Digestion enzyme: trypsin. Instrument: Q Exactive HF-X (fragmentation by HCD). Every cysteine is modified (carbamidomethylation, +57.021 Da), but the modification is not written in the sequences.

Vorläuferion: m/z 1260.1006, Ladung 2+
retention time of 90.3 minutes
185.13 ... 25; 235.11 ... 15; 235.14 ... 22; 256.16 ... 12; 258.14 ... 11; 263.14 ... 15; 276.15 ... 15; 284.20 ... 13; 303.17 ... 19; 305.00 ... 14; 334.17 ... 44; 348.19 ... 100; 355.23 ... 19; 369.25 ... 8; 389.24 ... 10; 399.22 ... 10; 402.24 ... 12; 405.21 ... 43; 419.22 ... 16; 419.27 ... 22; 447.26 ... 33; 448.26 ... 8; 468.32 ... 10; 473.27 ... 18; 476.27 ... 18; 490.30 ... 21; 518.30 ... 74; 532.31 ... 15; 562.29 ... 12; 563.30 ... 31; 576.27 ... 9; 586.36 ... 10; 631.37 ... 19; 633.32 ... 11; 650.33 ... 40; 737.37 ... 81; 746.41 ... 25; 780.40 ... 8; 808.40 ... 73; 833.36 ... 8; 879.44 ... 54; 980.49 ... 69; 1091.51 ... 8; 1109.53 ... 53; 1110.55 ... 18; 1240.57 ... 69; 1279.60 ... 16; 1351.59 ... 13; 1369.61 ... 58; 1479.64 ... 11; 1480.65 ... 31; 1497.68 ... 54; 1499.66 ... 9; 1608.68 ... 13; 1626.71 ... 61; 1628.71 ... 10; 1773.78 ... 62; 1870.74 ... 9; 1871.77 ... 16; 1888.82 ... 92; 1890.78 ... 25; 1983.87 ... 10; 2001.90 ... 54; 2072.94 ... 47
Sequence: none found
Neutral mass: 2518.187 Da